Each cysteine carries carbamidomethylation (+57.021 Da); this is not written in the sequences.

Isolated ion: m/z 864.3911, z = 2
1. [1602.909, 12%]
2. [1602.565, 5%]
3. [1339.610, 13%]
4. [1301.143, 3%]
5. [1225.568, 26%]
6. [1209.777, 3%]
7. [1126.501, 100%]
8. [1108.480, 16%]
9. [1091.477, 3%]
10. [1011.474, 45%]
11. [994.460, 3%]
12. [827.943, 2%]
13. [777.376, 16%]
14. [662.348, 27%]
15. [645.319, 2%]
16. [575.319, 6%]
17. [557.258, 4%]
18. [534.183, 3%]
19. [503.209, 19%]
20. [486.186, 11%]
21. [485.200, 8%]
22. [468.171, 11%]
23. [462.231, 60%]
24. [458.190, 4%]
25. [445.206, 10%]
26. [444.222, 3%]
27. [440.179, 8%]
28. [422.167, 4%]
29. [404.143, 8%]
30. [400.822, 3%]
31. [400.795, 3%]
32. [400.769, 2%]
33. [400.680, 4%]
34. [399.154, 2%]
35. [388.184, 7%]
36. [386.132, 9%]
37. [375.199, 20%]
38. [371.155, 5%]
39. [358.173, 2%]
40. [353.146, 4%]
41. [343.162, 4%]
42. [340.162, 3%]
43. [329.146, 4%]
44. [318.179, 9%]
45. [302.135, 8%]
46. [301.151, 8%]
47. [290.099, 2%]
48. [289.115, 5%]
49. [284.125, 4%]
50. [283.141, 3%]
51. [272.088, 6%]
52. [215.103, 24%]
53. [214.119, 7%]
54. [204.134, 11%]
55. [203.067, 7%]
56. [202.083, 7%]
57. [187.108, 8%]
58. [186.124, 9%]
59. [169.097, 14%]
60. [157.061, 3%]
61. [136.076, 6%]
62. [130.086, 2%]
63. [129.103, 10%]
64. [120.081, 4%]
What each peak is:
m/z 204.13: y2
m/z 318.18: y3
m/z 375.20: y4
m/z 462.23: y5
m/z 575.32: y6
m/z 662.35: y7
m/z 777.38: y8
m/z 1011.47: y10
m/z 1126.50: y11
m/z 1225.57: y12
m/z 1339.61: y13
m/z 215.10: b2
m/z 302.14: b3
m/z 503.21: b5
m/z 129.10: y1-H2O
m/z 130.09: y1-NH3
m/z 186.12: y2-H2O
m/z 301.15: y3-NH3
m/z 358.17: y4-NH3
m/z 444.22: y5-H2O
m/z 445.21: y5-NH3
m/z 645.32: y7-NH3
m/z 284.13: b3-H2O
m/z 371.16: b4-H2O
m/z 485.20: b5-H2O
m/z 486.19: b5-NH3
m/z 187.11: a2
m/z 202.08: SN internal
m/z 203.07: DS internal
m/z 214.12: NV internal
m/z 272.09: DSS-H2O internal
m/z 289.12: SSN internal
m/z 290.10: DSS internal
m/z 329.15: NVD internal
m/z 388.18: SSNV internal
m/z 404.14: DSSN internal
m/z 120.08: imm(F)
Top hit: VDSSNVDFSDSISGNGK
Confidence in the match: 99%
Chemical formula: C70H110N20O31 | Monoisotopic mass: 1726.7646 Da

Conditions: Species: Schistosoma mansoni. The sample: material: esophageal fragment; time: adult, 45 days after mouse infection. The digest was prepared with trypsin.